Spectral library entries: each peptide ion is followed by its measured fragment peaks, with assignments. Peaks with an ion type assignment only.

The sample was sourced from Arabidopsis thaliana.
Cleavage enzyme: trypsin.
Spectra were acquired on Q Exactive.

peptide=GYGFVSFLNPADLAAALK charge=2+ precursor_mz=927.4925
177.104 7 int GF-CO
193.098 12 a2
205.097 4 int GF
221.091 12 b2
260.197 5 y2
278.113 25 b3
284.124 5 int PAD
331.233 7 y3
397.186 27 a4
402.271 10 y4
425.182 18 b4
468.243 4 int PADLA
473.309 10 y5
496.255 20 a5
524.252 9 b5
539.283 5 int PADLAA
586.393 11 y6
701.419 5 y7
853.422 7 b8-H2O
869.509 75 y9
983.549 62 y10
1096.632 47 y11
1243.703 32 y12
1330.734 100 y13
1429.802 31 y14
Certainty: almost certain

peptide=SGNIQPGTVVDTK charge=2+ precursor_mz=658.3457
145.061 5 b2
147.113 4 y1
172.073 2 int GN
200.139 4 int NI-CO
201.122 2 int TV
228.134 3 int NI
242.148 3 int IQ
248.160 9 y2
259.102 29 b3
344.192 20 a4
363.186 5 y3
372.187 15 b4
462.259 7 y4
463.752 4 y9-H2O^2
483.223 9 b5-NH3
500.246 4 b5
569.296 7 int PGTVVD
719.399 5 y7
798.438 5 y8-H2O
816.443 100 y8
927.495 22 y9-NH3
944.512 7 y9
Certainty: almost certain

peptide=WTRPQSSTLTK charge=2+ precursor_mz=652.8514
147.113 48 y1
159.092 10 immonium W
230.150 17 y2-H2O
248.160 67 y2
361.245 11 y3
444.236 17 b3
463.727 23 b8-H2O^2
472.734 9 b8^2
579.797 21 b10^2
643.849 99 precursor-H2O^2
843.417 18 b7
861.464 19 y8
916.465 15 a8
926.449 25 b8-H2O
944.460 74 b8
1029.547 52 a9
1057.543 100 b9
1140.584 16 b10-H2O
1158.591 56 b10
Certainty: almost certain

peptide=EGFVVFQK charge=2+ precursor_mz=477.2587
147.113 12 y1
159.076 3 a2
169.061 15 b2-H2O
187.071 9 b2
219.148 26 int FV-CO
247.143 10 int FV
257.161 17 y2-H2O
258.142 30 y2-NH3
275.170 26 y2
276.133 22 int FQ
304.163 3 int GFV
316.128 8 b3-H2O
334.138 7 b3
346.212 4 int FVV
375.202 7 int VFQ
405.212 5 y3-NH3
415.195 23 b4-H2O
422.238 75 y3
504.278 9 y4-NH3
514.266 3 b5-H2O
521.306 100 y4
532.269 5 b5
620.374 45 y5
767.438 12 y6
824.470 5 y7
Certainty: almost certain